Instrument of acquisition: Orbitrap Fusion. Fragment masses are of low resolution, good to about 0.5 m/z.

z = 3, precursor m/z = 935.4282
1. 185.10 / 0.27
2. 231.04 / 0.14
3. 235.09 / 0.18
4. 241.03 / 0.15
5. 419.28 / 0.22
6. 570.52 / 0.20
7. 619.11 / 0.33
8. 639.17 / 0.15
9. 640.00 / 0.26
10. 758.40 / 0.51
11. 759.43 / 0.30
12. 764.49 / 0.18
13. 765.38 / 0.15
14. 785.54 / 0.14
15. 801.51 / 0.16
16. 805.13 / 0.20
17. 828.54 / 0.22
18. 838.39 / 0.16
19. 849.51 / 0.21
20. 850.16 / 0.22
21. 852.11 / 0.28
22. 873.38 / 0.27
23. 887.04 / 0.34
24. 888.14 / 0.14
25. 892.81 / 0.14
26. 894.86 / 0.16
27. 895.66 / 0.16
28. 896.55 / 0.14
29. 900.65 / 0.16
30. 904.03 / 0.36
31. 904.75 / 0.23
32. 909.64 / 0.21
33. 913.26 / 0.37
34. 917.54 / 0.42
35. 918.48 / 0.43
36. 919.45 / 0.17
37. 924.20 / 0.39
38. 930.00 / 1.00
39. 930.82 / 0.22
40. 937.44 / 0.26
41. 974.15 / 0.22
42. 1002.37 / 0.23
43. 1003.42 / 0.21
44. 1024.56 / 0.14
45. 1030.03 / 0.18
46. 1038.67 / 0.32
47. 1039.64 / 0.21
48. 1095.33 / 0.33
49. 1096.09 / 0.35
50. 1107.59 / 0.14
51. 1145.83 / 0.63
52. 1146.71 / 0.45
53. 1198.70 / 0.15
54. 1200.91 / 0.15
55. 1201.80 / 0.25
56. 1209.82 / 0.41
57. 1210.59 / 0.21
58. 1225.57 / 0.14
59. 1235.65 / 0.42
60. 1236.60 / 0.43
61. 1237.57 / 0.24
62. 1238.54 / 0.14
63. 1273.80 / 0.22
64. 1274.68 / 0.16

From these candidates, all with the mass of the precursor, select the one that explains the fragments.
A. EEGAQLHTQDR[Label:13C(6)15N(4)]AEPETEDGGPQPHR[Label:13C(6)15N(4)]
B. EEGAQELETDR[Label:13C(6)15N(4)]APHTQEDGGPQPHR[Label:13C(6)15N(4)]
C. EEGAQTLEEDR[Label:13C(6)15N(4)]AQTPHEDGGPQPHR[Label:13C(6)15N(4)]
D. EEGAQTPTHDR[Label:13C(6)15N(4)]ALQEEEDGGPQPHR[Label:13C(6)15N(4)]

C, i.e. EEGAQTLEEDR[Label:13C(6)15N(4)]AQTPHEDGGPQPHR[Label:13C(6)15N(4)]. Counting the matched b and y ions gives 9 for A, 11 for B, 16 for C and 9 for D.

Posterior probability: 0.99
Ions assigned: 185.10 (y1+), 231.04 (a2+), 241.03 (b2-H2O+), 419.28 (y3+), 570.52 (y10++), 619.11 (y11++), 758.40 (y7+), 759.43 (y7+ isotope), 828.54 (b23+++), 849.51 (y23+++), 852.11 (y15++), 873.38 (y8+), 909.64 (y16++), 974.15 (y17++), 1002.37 (y9+), 1038.67 (y18++), 1095.33 (y19++), 1145.83 (y20++), 1209.82 (y21++), 1236.60 (y11+), 1237.57 (y11+ isotope), 1273.80 (y23++)